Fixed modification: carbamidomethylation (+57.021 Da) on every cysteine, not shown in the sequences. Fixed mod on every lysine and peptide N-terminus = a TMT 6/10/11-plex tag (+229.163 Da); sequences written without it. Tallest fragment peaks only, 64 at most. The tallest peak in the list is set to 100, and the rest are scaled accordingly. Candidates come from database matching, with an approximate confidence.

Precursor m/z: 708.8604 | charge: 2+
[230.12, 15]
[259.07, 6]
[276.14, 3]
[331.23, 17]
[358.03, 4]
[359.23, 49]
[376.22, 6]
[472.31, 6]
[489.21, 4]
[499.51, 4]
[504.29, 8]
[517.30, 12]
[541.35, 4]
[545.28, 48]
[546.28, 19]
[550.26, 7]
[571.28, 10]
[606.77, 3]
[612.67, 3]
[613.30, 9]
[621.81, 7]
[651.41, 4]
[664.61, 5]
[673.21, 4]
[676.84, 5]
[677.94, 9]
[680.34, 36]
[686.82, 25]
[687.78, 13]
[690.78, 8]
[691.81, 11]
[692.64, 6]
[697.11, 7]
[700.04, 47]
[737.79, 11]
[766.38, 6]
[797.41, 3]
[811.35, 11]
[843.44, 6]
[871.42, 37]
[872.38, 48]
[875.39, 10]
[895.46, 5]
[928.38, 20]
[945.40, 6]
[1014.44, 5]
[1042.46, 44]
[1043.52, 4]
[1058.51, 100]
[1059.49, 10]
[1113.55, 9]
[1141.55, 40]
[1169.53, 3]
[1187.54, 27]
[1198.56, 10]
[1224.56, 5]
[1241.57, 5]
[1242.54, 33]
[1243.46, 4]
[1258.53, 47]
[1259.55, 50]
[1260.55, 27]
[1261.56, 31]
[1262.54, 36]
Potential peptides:
* EWYYGNVTR - 0.99
Modifications: only the fixed ones | Precursor mass error: +1.8 ppm | Intensity explained: 57% | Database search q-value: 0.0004 | Protein match: Cytoplasmic protein NCK2 (NCK2, O43639) | Position in protein: 284-292 | Protein's organism: Homo sapiens | Neutral mass: 1415.706 Da
Labelled peaks:
y2-NH3+	259.07
y2+	276.14
a1+	331.23
b1+	359.23
y4-NH3+	472.31
y4+	489.21
a2+	517.30
b2+	545.28
y5+	546.28
a3+	680.34
prec-H2O++	700.04
a4+	843.44
b4+	871.42
y7+	872.38
b5+	928.38
a6+	1014.44
b6+	1042.46
b6+ 13C	1043.52
y8+	1058.51
y8+ 13C	1059.49
a7+	1113.55
b7+	1141.55
b8-H2O+	1224.56
b8+	1242.54
b8+ 13C	1243.46

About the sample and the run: Source species: Homo sapiens. Sample details: run type: fraction series; strain: Jurkat; material: cells; health: T-cell acute lymphoblastic leukemia cell line; time: 4 hours; tmt channels: vehicle (DMSO) x3, ALV1 1 µM, ALV2 1 µM; fraction: 1. The peptides result from digestion with trypsin. Acquired on Orbitrap Fusion Lumos with CID. Fragment m/z values are accurate only to about 0.5.